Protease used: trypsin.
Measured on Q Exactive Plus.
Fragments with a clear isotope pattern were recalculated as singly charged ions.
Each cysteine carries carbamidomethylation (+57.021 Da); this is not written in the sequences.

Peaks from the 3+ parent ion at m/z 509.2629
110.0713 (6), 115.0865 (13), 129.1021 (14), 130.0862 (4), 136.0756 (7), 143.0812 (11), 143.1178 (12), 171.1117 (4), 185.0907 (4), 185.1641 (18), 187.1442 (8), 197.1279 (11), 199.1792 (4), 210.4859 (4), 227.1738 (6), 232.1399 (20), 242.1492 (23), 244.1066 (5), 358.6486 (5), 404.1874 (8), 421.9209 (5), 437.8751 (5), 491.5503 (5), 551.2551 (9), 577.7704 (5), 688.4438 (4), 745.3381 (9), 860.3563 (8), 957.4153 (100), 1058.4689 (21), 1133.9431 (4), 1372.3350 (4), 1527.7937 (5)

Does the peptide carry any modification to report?
Modifications to report: none.

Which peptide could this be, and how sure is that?
AAVILTPDGHFGDGR
Confidence in the match: 99%
Could also be: none

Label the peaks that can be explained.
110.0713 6 immonium H
115.0865 13 a2
129.1021 14 none
130.0862 4 none
136.0756 7 none
143.0812 11 b2
143.1178 12 internal-AV-28
171.1117 4 internal-AV
185.0907 4 none
185.1641 18 none
187.1442 8 none
197.1279 11 none
199.1792 4 internal-IL-28
210.4859 4 none
227.1738 6 internal-IL
232.1399 20 y2
242.1492 23 b3
244.1066 5 none
358.6486 5 none
404.1874 8 y4
421.9209 5 none
437.8751 5 none
491.5503 5 none
551.2551 9 y5
577.7704 5 none
688.4438 4 none
745.3381 9 y7
860.3563 8 y8
957.4153 100 y9
1058.4689 21 y10
1133.9431 4 none
1372.3350 4 none
1527.7937 5 none

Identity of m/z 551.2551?
m/z 551.2551 is labelled y5, which refers to the last 5 residues (FGDGR), charge 1+.